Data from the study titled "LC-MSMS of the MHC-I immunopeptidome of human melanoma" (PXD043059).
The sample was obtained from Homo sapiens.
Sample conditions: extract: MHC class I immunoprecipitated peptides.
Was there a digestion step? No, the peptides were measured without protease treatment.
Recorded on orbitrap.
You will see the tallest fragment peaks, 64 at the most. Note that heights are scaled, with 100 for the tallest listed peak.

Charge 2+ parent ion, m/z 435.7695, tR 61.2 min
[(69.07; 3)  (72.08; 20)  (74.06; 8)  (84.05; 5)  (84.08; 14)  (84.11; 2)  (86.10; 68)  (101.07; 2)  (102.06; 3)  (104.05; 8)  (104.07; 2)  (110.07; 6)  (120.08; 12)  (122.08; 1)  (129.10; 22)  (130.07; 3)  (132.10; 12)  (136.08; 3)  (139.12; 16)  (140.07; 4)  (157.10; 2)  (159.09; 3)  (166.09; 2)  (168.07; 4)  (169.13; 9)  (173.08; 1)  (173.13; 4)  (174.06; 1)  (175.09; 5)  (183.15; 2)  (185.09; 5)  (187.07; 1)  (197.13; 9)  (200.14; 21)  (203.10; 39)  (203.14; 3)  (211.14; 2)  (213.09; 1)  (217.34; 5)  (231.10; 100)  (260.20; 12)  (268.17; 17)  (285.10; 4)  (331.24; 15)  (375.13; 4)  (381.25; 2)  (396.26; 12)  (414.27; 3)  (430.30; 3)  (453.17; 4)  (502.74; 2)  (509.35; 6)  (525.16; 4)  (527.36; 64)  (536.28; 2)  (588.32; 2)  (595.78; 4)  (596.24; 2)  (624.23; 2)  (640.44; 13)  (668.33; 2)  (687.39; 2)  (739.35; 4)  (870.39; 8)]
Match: TEIPVAKI (prob. 99%)
Precursor error: +2.6 ppm
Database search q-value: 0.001
Protein match: Intersectin-2 (ITSN2, Q9NZM3)
Position in protein: 1651-1658
Order not fixed by the main ion series: T1-E2
Marked peaks: b2 = 231.10, Imm-L/I = 86.10, y5 = 527.36, a2 = 203.10, internal AK = 200.14, Imm-V = 72.08, internal PVA = 268.17, y3 = 331.24, Imm-K-NH3 = 84.08, y6 = 640.44, internal PVAK = 396.26, y2 = 260.20, y1 = 132.10, internal PV = 197.13, internal PV-CO = 169.13, a1 = 74.06, Imm-E-H2O = 84.05, Imm-E = 102.06, y4 = 430.30, internal IP-CO = 183.15, internal IP = 211.14, internal IPVA = 381.25, b2-H2O = 213.09